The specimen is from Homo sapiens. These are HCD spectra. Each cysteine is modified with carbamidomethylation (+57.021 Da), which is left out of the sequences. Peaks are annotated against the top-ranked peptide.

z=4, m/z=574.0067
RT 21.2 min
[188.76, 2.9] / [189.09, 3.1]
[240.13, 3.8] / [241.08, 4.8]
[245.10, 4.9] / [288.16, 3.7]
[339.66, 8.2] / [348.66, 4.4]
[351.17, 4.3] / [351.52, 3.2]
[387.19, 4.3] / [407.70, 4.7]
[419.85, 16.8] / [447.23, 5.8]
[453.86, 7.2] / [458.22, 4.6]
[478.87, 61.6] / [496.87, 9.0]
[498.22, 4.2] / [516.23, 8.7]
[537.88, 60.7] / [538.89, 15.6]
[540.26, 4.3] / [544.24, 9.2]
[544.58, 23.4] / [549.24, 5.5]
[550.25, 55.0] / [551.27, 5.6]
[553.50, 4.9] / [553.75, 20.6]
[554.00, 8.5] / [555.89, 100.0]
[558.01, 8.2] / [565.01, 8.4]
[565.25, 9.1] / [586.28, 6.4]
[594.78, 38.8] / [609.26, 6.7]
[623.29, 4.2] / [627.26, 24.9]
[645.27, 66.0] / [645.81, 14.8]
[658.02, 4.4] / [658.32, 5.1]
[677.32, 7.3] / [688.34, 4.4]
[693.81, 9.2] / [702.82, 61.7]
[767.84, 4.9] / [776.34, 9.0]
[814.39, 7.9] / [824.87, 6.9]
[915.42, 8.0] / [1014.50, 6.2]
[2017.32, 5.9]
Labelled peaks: 189.09 -> TS internal, 240.13 -> b2-H2O, 245.10 -> PM(+15.99) internal, 387.19 -> b3, 407.70 -> y6++, 447.23 -> y3, 458.22 -> y7++, 498.22 -> b4-H2O, 516.23 -> b4, 550.25 -> y14+++, 551.27 -> y9++, 558.01 -> precursor-CH4SO++++, 594.78 -> y10++, 627.26 -> b5-H2O, 645.27 -> b5, 677.32 -> y5, 693.81 -> y12-H2O++, 702.82 -> y12++, 767.84 -> y13-NH3++, 776.34 -> y13++, 814.39 -> y6, 824.87 -> y14++, 915.42 -> y7, 1014.50 -> y8
Best candidate: KEEEEPM(+15.99)DTSSVTHTEHYK
Estimated confidence: almost certain, 98%
Precursor mass error: +5.4 ppm; Explained intensity: 45%; Protein match: Heterogeneous nuclear ribonucleoprotein R (HNRNPR, O43390); Location: 13-31; Species: Homo sapiens; Precursor neutral mass: 2291.998 Da